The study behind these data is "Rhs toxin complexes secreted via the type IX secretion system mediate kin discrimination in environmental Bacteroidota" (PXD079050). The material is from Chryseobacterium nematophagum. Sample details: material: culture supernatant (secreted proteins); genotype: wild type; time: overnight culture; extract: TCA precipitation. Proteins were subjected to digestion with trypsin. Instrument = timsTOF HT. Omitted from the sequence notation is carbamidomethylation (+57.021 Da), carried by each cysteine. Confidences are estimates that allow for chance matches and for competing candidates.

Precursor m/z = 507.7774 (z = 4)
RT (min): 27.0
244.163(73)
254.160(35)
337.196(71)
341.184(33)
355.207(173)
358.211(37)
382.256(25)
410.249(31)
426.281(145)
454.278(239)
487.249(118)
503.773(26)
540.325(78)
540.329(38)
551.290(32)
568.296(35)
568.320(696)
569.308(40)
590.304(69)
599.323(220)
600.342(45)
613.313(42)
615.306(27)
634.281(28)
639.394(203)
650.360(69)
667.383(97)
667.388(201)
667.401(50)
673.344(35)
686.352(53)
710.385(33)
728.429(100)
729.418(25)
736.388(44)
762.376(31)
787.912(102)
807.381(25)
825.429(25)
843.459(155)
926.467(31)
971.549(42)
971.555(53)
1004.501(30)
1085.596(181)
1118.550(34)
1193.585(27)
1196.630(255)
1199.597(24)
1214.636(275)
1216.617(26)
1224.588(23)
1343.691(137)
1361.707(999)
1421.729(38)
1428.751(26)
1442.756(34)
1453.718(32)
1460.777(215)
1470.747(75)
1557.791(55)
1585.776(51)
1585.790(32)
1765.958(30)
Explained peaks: y2 244.163, b2 254.160, b3-H2O 337.196, y3-NH3 341.184, b3 355.207, y3 358.211, a4 426.281, b4 454.278, y4 487.249, a5 540.325, b5-NH3 551.290, b5 568.320, y5 600.342, a6 639.394, b6-NH3 650.360, b6 667.388, y6 728.429, y13++ 787.912, y7 843.459, b8-NH3 926.467, y8 971.555, y9 1085.596, y10-H2O 1196.630, y10 1214.636, y11-H2O 1343.691, y11 1361.707, b12 1428.751, y12-H2O 1442.756, y12 1460.777, y13-NH3 1557.791
Rank 1: RPTVNVFENKN(+0.98)KIENPK (98%)
Theoretical neutral mass: 2027.0800 Da
Precursor error: +0.2 ppm
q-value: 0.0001
Measured neutral mass: 2027.080 Da
Order not fixed by the main ion series: R1-P2, P16-K17